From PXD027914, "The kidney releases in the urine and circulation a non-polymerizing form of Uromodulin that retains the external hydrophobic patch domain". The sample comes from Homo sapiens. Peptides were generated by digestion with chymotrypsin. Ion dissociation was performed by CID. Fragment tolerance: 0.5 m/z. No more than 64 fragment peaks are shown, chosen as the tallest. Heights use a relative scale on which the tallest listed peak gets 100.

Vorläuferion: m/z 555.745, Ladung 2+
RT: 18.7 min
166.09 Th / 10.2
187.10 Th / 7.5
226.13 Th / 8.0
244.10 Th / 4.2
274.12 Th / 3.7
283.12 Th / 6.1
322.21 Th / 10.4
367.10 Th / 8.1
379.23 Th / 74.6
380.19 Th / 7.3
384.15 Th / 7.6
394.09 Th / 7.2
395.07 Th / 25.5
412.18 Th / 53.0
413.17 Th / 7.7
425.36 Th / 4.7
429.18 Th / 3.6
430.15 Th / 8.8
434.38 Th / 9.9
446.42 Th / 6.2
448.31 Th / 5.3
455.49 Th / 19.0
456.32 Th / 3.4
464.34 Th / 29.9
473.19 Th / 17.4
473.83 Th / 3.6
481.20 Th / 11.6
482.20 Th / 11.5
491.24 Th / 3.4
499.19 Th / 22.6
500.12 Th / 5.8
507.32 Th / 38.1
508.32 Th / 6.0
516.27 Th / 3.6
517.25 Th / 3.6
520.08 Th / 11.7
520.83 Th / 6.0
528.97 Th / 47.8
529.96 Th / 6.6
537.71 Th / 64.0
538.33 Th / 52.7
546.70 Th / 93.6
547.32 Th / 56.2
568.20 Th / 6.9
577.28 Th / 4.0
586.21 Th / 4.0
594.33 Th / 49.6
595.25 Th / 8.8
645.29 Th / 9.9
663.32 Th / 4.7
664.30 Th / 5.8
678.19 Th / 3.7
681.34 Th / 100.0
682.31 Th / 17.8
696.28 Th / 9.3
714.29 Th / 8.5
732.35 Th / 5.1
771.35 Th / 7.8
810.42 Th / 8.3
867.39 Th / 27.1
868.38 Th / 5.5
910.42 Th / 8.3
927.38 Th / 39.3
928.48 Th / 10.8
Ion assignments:
- y1, 166.09
- b2-H2O, 226.13
- b2, 244.10
- b3-H2O, 283.12
- y2, 322.21
- y3, 379.23
- y3 13C, 380.19
- b4-H2O, 412.18
- b4, 430.15
- y8²⁺, 434.38
- b9²⁺, 473.19
- y9²⁺, 491.24
- b5-H2O, 499.19
- y4, 507.32
- y4 13C, 508.32
- b5, 517.25
- p-H2O²⁺, 546.70
- y5-NH3, 577.28
- b6-H2O, 586.21
- y5, 594.33
- y5 13C, 595.25
- y6-H2O, 663.32
- y6-NH3, 664.30
- y6, 681.34
- y6 13C, 682.31
- b7-H2O, 714.29
- b7, 732.35
- b8-H2O, 771.35
- y7, 810.42
- y8, 867.39
- y8 13C, 868.38
- b9-H2O, 927.38
- b9-H2O 13C, 928.48
Match: ENGESSQGRF (confident)
Mods: none
Calculated monoisotopic mass: 1109.4738 Da
Explained intensity: 60%
Bonds covered: 9 of 9
Peptide ends: one end was not made by the enzyme